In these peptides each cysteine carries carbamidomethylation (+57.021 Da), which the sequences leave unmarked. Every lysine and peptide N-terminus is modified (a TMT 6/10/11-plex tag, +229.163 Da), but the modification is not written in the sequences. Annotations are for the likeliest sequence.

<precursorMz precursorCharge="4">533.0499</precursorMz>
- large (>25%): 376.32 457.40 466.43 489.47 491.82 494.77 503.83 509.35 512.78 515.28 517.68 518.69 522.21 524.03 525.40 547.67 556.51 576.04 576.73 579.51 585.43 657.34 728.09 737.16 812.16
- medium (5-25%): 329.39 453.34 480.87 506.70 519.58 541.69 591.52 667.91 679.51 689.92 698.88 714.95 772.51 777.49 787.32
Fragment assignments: y_1 (376.32), y_2 (489.47), y_3 (576.73), y_8^2 (579.51), y_10^2 (679.51), y_11^2 (737.16), b_2 (457.40), b_3 (556.51), b_4 (657.34), b_5 (772.51), b_12^2 (777.49), b_13-18^2 (812.16)
Interpretation: INVTDSLDLTTLSIK, carrying a calcium ion in place of two protons (+37.947 Da) at an undetermined site
Estimated probability: 0.90
Measured neutral mass: 2128.170 Da

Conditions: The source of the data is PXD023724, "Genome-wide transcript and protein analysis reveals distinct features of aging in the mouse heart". The sample analysed here came from Mus musculus. Sample details: strain: Diversity Outbred; material: heart; mixed in run: 10 mice of ages 6, 12 and 18 months, both sexes. The digestion used trypsin. Measured on Orbitrap Fusion (CID). Fragment tolerance: 0.5 m/z.